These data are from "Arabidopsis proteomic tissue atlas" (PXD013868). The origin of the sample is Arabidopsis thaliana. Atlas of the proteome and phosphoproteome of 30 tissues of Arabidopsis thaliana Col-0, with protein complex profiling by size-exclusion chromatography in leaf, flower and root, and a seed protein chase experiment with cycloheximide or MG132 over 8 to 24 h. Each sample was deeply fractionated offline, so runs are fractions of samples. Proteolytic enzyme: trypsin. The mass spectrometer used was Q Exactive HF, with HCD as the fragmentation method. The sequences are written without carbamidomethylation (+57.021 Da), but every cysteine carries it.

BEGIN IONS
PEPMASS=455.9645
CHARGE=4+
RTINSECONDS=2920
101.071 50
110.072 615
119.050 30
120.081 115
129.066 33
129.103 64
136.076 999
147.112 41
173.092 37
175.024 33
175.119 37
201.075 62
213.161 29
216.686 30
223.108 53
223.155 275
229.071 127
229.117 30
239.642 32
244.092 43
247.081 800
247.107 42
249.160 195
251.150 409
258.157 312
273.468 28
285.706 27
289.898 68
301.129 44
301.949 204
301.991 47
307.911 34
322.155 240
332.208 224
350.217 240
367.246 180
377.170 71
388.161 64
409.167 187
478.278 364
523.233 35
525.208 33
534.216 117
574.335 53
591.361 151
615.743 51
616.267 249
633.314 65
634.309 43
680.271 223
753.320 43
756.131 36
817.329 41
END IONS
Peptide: HIVQLYSYHGGEDM[Oxidation]R
Est. probability: 99%
Residues whose order the peaks leave open: H1-I2, S7-Y8, G10-D13
Assignments: 175.119 (y1), 322.155 (y2), 680.271 (y6), 817.329 (y7), 409.167 (y7 2+), 534.216 (y9 2+), 615.743 (y10 2+), 251.150 (b2), 350.217 (b3), 478.278 (b4), 239.642 (b4 2+), 591.361 (b5), 258.157 (y2-CH4SO), 616.267 (y6-CH4SO), 377.170 (y7-CH4SO 2+), 525.208 (y9-H2O 2+), 332.208 (b3-H2O), 574.335 (b5-NH3), 223.155 (a2), 213.161 (int. IV), 244.092 (int. GGE), 301.129 (int. YH), 388.161 (int. SYH), 101.071 (immonium Q), 110.072 (immonium H), 136.076 (immonium Y)